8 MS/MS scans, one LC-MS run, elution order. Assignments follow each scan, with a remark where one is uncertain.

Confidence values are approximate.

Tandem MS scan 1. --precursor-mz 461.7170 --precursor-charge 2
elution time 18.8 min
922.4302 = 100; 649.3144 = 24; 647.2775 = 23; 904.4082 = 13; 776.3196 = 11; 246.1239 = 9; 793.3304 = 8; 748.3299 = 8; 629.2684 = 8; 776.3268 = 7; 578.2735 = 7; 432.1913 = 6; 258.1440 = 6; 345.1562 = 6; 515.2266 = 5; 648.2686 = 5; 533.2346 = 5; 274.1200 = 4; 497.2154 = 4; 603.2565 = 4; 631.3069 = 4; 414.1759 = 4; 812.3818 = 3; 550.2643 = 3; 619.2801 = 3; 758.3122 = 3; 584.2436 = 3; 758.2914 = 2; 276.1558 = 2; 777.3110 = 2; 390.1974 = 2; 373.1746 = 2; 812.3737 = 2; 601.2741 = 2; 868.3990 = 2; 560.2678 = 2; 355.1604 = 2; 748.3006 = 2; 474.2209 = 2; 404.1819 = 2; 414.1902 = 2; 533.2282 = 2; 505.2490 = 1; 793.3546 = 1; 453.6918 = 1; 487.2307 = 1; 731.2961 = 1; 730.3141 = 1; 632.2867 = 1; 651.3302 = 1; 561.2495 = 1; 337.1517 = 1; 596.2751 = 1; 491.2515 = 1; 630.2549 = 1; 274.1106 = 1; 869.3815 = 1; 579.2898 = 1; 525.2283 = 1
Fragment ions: 246.1239 [y4^2] | 258.1440 [y2-H2O] | 276.1558 [y2] | 373.1746 [y3-NH3] | 390.1974 [y3] | 414.1759 [b4-H2O] | 432.1913 [b4] | 474.2209 [y4-NH3] | 491.2515 [y4] | 515.2266 [b5-H2O] | 533.2346 [b5] | 629.2684 [b6-H2O] | 630.2549 [b6-NH3] | 647.2775 [b6] | 748.3299 [a7] | 758.3122 [b7-H2O] | 776.3268 [b7] | 922.4302 [precursor]
Top candidate: MVSNTNQ[+0.9840]K
Certainty: doubtful, 30%
Could also be: MVNSTNQ[+0.9840]K, doubtful, 10%
Two adjacent residues could be the other way round.

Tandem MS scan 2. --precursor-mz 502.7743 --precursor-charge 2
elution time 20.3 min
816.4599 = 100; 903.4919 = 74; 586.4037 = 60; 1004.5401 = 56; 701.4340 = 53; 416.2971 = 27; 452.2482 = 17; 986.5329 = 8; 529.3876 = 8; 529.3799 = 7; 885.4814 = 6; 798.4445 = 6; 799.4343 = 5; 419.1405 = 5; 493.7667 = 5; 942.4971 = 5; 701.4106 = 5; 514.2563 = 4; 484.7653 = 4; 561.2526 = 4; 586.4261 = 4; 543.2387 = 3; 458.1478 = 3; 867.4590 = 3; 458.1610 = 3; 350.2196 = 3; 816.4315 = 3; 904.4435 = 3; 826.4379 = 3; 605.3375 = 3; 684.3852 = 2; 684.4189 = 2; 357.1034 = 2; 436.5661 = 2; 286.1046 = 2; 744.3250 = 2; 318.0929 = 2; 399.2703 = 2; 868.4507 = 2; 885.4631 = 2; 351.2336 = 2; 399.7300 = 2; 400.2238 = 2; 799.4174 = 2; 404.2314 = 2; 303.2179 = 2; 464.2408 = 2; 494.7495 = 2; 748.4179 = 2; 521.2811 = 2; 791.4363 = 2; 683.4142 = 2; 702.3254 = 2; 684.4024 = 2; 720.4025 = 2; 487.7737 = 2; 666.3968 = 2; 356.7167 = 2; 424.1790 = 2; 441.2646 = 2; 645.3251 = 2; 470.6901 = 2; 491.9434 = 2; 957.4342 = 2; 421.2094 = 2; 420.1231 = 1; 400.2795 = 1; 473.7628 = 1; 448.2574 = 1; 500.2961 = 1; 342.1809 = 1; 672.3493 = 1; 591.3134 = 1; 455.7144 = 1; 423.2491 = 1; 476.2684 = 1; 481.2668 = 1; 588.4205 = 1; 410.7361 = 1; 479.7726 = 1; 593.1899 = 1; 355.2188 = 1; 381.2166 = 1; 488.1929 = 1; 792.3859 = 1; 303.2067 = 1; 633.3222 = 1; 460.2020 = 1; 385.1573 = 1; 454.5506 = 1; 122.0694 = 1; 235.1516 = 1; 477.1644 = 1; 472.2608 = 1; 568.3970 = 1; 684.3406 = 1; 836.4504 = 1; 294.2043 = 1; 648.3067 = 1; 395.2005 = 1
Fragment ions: 286.1046 [b3-H2O] | 303.2179 [y2] | 318.0929 [internal SN[+0.9840]D] | 399.2703 [y3-NH3] | 399.7300 [y7-H2O^2] | 400.2238 [y7-NH3^2] | 416.2971 [y3] | 419.1405 [b4] | 452.2482 [y8^2] | 458.1478 [b5-H2O] | 493.7667 [precursor-H2O^2] | 529.3799 [y4] | 586.4037 [y5] | 683.4142 [y6-H2O] | 684.4024 [y6-NH3] | 701.4340 [y6] | 702.3254 [b7] | 798.4445 [y7-H2O] | 799.4343 [y7-NH3] | 816.4599 [y7] | 885.4814 [y8-H2O] | 903.4919 [y8] | 1004.5401 [precursor]
Top candidate: TSN[+0.9840]DGILKR
Certainty: confident, 99%
Modifications: deamidation on N3 | Mass error: +4.2 ppm | Stretches of unproven order: K8-R9

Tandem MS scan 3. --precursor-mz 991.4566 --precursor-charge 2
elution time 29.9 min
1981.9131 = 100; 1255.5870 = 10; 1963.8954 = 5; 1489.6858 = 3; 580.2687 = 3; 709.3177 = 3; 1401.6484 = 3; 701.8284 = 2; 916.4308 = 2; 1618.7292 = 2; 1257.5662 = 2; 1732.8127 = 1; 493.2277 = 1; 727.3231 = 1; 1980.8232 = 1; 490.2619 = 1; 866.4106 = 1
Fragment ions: 490.2619 [y5] | 493.2277 [b4] | 701.8284 [y13^2] | 709.3177 [b6-H2O] | 727.3231 [b6] | 866.4106 [y16^2] | 916.4308 [y9] | 1255.5870 [y12] | 1489.6858 [y14] | 1618.7292 [y15] | 1981.9131 [precursor]
Top candidate: SYIQ[+0.9840]SFPNQGHTMNASAK
Certainty: fairly confident, 90%
Modifications: deamidation on Q4 | Mass error: -0.7 ppm | Stretches of unproven order: S1-Y2, P7-Q9, G10-M13, N14-K18

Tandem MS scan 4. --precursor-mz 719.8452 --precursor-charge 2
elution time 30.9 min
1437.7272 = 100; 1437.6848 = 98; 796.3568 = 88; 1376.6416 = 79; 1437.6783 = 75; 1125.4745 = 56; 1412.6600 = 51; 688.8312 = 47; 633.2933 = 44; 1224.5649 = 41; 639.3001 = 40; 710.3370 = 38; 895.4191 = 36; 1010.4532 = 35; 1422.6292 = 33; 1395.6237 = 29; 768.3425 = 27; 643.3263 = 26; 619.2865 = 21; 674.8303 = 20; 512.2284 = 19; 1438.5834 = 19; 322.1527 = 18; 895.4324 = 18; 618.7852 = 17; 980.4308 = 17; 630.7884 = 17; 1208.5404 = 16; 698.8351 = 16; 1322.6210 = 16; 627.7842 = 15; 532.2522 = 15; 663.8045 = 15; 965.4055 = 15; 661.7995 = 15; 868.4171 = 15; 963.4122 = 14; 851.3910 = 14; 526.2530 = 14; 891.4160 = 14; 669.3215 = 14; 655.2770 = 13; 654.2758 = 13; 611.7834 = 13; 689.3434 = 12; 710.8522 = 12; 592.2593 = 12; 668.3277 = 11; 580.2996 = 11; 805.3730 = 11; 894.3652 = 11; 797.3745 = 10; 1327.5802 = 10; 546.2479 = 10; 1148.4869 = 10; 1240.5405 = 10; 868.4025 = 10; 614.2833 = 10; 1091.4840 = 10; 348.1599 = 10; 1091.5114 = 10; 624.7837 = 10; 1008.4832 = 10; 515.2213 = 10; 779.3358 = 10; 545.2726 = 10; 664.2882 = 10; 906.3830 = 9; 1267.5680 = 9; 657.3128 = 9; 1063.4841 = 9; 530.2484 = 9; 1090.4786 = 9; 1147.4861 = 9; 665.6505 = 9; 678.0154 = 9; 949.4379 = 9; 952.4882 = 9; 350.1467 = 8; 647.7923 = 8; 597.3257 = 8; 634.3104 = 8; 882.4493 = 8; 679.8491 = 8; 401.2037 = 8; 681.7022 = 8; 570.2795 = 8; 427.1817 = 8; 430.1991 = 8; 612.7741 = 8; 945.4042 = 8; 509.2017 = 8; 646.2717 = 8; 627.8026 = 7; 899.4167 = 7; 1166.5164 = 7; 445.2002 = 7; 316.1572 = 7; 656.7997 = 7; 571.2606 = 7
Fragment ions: 515.2213 [y4-NH3] | 526.2530 [b5-H2O] | 532.2522 [y4] | 612.7741 [y10^2] | 633.2933 [y5] | 643.3263 [b6] | 710.8522 [precursor-H2O^2] | 779.3358 [y6-NH3] | 796.3568 [y6] | 895.4324 [y7] | 1010.4532 [y8] | 1125.4745 [y9] | 1224.5649 [y10]
Top candidate: LTVDDVYTNNQ[+0.9840]R
Certainty: leaning, 70%
Could also be: LTVDDVYTN[+0.9840]NQR, doubtful, 15%; LTVDDVYTNN[+0.9840]QR, doubtful, 10%
Localization is not certain.

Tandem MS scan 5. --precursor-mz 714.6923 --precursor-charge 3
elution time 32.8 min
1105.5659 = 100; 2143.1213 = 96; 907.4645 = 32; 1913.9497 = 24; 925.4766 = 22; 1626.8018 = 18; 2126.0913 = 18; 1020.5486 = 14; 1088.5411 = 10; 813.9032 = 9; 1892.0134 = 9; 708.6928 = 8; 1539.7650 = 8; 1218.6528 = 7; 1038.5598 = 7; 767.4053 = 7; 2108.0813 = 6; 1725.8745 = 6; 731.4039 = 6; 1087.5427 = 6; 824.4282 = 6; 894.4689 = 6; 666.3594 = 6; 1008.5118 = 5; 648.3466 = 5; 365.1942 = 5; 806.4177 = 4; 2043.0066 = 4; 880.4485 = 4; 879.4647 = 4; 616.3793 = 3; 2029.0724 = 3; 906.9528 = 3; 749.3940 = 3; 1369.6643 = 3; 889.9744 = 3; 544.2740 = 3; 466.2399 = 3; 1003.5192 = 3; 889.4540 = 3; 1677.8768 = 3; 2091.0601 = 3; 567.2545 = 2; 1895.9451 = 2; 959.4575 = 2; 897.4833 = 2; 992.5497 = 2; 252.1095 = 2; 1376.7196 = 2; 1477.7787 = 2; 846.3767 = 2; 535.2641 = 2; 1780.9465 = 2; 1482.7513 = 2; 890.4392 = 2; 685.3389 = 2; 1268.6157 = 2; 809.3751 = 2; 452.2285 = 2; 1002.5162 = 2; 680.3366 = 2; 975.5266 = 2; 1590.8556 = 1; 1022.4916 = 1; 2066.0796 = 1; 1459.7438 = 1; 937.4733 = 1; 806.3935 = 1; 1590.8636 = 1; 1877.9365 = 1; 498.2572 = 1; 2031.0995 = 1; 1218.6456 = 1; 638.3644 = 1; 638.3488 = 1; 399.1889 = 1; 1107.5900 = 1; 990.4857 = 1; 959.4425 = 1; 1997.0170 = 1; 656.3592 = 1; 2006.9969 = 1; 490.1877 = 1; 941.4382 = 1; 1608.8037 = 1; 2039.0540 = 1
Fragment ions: 399.1889 [b4-H2O] | 452.2285 [y4] | 498.2572 [b5-H2O] | 567.2545 [y5] | 680.3366 [y6] | 685.3389 [y12^2] | 708.6928 [precursor-H2O^3] | 809.3751 [y7] | 813.9032 [y15^2] | 906.9528 [y17^2] | 937.4733 [y8] | 1268.6157 [y11] | 1369.6643 [y12] | 1482.7513 [y13] | 1539.7650 [y14] | 1608.8037 [y15-H2O] | 1626.8018 [y15] | 1725.8745 [y16] | 1895.9451 [y18-H2O] | 1913.9497 [y18] | 2043.0066 [y19]
Top candidate: VETSVSGLTTTEKELN[+0.9840]GYGR
Certainty: confident, 98%
Modifications: deamidation on N16 | Mass error: +2.9 ppm | Stretches of unproven order: T10-E12, G17-R20

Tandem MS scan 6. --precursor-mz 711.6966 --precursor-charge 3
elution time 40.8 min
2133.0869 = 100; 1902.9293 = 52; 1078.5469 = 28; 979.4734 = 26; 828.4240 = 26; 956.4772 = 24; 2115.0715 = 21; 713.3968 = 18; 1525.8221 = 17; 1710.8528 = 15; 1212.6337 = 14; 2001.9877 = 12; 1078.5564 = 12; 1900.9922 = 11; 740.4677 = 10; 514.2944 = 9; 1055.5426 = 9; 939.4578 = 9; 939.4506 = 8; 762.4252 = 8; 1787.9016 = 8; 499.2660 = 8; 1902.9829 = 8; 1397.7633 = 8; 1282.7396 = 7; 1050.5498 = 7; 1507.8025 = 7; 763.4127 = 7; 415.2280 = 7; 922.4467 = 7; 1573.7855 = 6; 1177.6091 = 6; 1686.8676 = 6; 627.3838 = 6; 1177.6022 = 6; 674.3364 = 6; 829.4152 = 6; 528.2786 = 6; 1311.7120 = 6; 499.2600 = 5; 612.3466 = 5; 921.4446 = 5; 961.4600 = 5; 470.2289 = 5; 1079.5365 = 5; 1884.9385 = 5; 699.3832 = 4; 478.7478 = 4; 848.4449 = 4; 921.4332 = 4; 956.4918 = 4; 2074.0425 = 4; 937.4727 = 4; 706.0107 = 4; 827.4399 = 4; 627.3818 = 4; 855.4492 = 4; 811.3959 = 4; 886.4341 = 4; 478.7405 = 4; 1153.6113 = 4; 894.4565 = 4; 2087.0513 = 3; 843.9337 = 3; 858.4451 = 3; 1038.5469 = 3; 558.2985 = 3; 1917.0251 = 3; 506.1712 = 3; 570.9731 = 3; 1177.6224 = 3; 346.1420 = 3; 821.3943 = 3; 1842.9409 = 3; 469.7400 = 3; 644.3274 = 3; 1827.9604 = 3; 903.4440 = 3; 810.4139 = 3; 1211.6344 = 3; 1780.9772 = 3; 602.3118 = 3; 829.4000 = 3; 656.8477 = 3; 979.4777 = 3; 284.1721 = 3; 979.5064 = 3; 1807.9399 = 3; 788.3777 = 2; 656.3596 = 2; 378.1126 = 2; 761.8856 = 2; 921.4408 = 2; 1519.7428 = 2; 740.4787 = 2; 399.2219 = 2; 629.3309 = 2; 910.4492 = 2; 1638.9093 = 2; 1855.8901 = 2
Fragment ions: 284.1721 [y2] | 469.7400 [y8-H2O^2] | 470.2289 [y8-NH3^2] | 478.7405 [y8^2] | 499.2600 [y4] | 528.2786 [y9^2] | 612.3466 [y5] | 644.3274 [b12-H2O^2] | 656.8477 [y12^2] | 674.3364 [b6] | 706.0107 [precursor-NH3^3] | 713.3968 [y6] | 810.4139 [y7-H2O] | 811.3959 [y7-NH3] | 821.3943 [b7] | 828.4240 [y7] | 894.4565 [a8] | 922.4467 [b8] | 939.4506 [y8-NH3] | 956.4772 [y8] | 961.4600 [b9-H2O] | 979.4734 [b9] | 1050.5498 [a10] | 1055.5426 [y9] | 1078.5469 [b10] | 1177.6091 [b11] | 1211.6344 [y11] | 1902.9829 [y17] | 2133.0869 [precursor]
Top candidate: TESKLDFTGVVQN[+0.9840]TITNHK
Certainty: fairly confident, 95%
Modifications: deamidation on N13 | Mass error: -3.3 ppm | Stretches of unproven order: T1-E2, S3-D6, T16-N17, H18-K19

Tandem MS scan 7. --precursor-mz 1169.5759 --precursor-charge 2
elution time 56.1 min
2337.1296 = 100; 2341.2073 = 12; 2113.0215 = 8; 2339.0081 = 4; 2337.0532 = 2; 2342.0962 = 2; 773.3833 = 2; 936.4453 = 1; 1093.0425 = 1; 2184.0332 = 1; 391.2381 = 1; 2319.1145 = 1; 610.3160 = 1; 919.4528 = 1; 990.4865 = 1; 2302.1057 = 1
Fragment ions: 391.2381 [y3] | 610.3160 [b7] | 773.3833 [b8] | 936.4453 [b9] | 2113.0215 [y17] | 2184.0332 [y18]
Top candidate: GPAPVSTYYEYSYVQQ[+0.9840]IFPK
Certainty: tentative, 40%
Could also be: GPAPVSTYYEYSYVQ[+0.9840]QIFPK, tentative, 40%; GPAPVSTYYEYSYVQQIFPK selected as M+1, doubtful, 5%

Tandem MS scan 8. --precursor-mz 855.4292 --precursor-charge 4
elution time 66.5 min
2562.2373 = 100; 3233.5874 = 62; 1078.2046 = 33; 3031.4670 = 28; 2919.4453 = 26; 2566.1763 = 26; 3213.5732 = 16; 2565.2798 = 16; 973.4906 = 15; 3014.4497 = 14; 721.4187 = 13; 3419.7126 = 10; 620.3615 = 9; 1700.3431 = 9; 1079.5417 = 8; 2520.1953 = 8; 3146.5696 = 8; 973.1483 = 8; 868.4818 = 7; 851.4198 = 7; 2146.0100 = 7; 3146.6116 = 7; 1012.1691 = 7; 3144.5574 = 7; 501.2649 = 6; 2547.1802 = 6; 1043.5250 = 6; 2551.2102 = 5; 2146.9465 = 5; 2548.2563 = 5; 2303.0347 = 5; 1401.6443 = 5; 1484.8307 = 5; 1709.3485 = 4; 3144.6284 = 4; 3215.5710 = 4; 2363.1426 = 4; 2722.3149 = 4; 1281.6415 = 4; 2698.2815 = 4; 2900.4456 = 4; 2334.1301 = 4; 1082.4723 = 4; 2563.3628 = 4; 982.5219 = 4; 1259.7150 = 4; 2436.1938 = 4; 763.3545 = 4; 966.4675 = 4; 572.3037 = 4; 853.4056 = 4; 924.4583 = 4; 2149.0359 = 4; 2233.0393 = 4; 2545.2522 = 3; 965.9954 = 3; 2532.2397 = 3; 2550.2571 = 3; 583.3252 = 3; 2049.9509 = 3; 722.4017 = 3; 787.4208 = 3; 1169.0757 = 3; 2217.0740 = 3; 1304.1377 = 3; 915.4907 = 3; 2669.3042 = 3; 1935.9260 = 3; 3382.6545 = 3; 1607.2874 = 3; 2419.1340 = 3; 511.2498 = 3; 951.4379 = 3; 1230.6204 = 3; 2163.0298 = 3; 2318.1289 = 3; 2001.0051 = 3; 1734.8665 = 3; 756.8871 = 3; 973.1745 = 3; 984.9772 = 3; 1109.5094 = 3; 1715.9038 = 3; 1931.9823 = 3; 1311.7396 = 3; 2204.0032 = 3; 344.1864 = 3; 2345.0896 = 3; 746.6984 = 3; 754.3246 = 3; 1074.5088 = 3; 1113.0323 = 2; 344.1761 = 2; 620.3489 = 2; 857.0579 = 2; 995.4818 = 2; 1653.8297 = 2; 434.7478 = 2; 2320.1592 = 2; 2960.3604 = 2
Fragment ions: 434.7478 [y8^2] | 501.2649 [b5] | 620.3615 [y6] | 721.4187 [y7] | 868.4818 [y8] | 973.4906 [y26^3] | 982.5219 [y9] | 984.9772 [y18^2] | 1074.5088 [b10] | 1078.2046 [y29^3] | 1230.6204 [y22^2] | 1304.1377 [y23^2] | 1734.8665 [y16] | 2217.0740 [y20] | 2318.1289 [b21-H2O] | 2419.1340 [b22-H2O] | 2551.2102 [b23] | 2698.2815 [b24] | 2722.3149 [y24] | 2900.4456 [y26-H2O] | 3014.4497 [y27-H2O] | 3215.5710 [y29-NH3]
Top candidate: SVSLNPVN[+0.9840]FDKTFSFDHQTGITNFTSSVSLK
Certainty: tentative, 55%
Could also be: SVSLNPVNFDKTFSFDHQTGITNFTSSVSLK selected as M+1, doubtful, 30%
A deamidated peptide is hard to tell from a heavier isotope of the unmodified one.

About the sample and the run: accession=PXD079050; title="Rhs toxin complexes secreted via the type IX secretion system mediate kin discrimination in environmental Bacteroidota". The sample material stems from Chryseobacterium nematophagum. Recorded for this sample: material: culture supernatant (secreted proteins); genotype: wild type; time: overnight culture; extract: TCA precipitation. The digesting enzyme was trypsin. Spectra were acquired on timsTOF HT.